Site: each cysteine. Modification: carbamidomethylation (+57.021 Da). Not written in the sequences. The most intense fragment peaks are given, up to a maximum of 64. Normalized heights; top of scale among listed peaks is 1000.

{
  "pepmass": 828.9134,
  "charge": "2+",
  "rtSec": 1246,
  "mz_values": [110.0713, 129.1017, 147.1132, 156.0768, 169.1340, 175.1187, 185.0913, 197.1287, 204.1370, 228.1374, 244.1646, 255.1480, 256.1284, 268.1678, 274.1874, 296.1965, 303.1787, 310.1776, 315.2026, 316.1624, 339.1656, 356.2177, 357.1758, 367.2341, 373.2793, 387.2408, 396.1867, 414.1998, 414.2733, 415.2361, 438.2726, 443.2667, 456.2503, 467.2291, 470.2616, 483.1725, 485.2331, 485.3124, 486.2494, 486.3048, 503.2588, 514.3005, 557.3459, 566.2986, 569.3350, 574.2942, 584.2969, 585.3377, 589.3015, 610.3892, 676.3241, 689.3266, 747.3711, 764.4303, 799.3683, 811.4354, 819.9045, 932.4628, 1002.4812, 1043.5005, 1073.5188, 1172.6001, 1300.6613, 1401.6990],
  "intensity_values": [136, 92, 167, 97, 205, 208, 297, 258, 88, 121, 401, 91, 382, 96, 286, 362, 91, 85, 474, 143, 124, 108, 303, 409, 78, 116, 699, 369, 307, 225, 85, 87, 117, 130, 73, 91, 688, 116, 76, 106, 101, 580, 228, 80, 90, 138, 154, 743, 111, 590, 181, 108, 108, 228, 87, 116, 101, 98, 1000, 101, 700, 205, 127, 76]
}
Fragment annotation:
147.1132	y1
204.1370	y2
589.3015	y6
676.3241	y7
747.3711	y8
1002.4812	y11
1073.5188	y12
1172.6001	y13
1300.6613	y15
1401.6990	y16
185.0913	b2
256.1284	b3
357.1758	b4
414.1998	b5
485.2331	b6
584.2969	b7
129.1017	y1-18
339.1656	b4-18
396.1867	b5-18
467.2291	b6-18
566.2986	b7-18
228.1374	a3
819.9045	prec-18(2+)
268.1678	internal-VAP
Best match: (ac)-AAATGAVAPSAASGQAEGK
Confidence in the match: 99%
Modifications: acetylation on the N-terminus
Formula: C68H113N21O27
Calculated mass: 1655.8115 Da
Mass error: +0.5 ppm
Cleavages seen: 12 of 18
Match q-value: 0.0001
From protein: SAFB-like transcription modulator (SLTM, A0A3Q1NB02)
Organism: Bos taurus
Precursor neutral mass: 1655.812 Da
Order not shown by the fragments: A1-A2, P9-A11, G14-E17

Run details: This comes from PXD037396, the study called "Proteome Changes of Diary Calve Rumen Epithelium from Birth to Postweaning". Organism(s): Bos taurus. The sample: strain: Holstein; material: rumen epithelium. Proteolysis was carried out with trypsin. MS instrument: Q Exactive HF | fragmentation: HCD.